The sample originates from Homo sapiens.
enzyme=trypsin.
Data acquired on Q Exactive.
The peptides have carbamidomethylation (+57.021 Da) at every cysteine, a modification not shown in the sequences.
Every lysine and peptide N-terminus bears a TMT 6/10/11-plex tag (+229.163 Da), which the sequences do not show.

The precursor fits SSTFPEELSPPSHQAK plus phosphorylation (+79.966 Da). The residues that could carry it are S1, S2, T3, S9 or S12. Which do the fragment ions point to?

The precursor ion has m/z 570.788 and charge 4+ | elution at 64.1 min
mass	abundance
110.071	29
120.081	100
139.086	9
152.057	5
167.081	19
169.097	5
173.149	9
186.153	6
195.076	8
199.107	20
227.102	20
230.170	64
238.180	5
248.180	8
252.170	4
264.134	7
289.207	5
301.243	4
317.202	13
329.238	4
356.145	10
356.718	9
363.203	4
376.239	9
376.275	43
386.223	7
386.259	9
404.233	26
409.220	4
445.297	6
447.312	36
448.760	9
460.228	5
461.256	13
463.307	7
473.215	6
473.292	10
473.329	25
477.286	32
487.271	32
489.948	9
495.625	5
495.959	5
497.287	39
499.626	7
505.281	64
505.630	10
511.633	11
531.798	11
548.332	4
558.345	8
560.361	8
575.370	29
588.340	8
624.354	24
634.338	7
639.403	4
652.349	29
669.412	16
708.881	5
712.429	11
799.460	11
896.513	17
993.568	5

The position is S9, as in SSTFPEELS[Phospho]PPSHQAK. Localization to S9 is in line with y7²⁺ at 497.287, y5 at 799.460 and y6 at 896.513; localization to S12 is not. b3 at 505.281 and b4 at 652.349 can be explained by S9 but not by T3. The assignment to S9 agrees with b2 at 404.233, b3 at 505.281 and b4 at 652.349, while the assignment to S2 does not.

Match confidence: 0.99
Peak identities: {"immonium H": 110.071, "immonium F": 120.081, "int(PE-CO)": 199.107, "int(PE)": 227.102, "intact tag": 230.170, "a1": 289.207, "b1": 317.202, "int(PEE)": 356.145, "y4²⁺": 356.718, "a2": 376.239, "y1": 376.275, "b2-H2O": 386.223, "b2": 404.233, "y2": 447.312, "y6²⁺": 448.760, "a3": 477.286, "b3-H2O": 487.271, "y7²⁺": 497.287, "b3": 505.281, "y8-H3PO4²⁺": 531.798, "y3-NH3": 558.345, "y3": 575.370, "y9-H3PO4²⁺": 588.340, "a4": 624.354, "b4-H2O": 634.338, "b4": 652.349, "y4": 712.429, "y5": 799.460, "y6": 896.513, "y7": 993.568}